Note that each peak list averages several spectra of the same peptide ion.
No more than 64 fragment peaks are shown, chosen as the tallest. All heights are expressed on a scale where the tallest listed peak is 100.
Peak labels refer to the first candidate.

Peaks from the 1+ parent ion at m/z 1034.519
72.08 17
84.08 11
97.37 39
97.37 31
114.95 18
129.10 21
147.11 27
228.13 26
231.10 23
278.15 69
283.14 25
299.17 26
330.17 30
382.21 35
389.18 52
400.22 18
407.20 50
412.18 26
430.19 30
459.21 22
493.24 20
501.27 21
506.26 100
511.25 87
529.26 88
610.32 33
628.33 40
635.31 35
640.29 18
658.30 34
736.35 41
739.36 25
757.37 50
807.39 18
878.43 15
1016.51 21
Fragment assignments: {"147.11": "y1 +K", "278.15": "y2 +M", "407.20": "y3 +E", "506.26": "y4 +V", "635.31": "y5 +E", "736.35": "y6 +T", "807.39": "y7 +A", "878.43": "y8 +A", "228.13": "b3 +VGA", "299.17": "b4 +A", "400.22": "b5 +T", "529.26": "b6 +E", "628.33": "b7 +V", "757.37": "b8 +E", "389.18": "y3-H2O", "382.21": "b5-H2O", "511.25": "b6-H2O", "610.32": "b7-H2O", "739.36": "b8-H2O", "129.10": "a2", "501.27": "a6", "1016.51": "precursor-H2O", "231.10": "internal TE", "330.17": "internal TEV", "459.21": "internal TEVE", "72.08": "V immonium", "84.08": "K-NH3 immonium"}
Peptide: VGAATEVEMK (near certain, 99%)
Modified residues: none
Matched intensity: 81%
Bond coverage: 8 of 9
Species: Escherichia coli
Order not shown by the fragments: V1-G2

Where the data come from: The biological source of the sample is Escherichia coli. Fragmentation by HCD.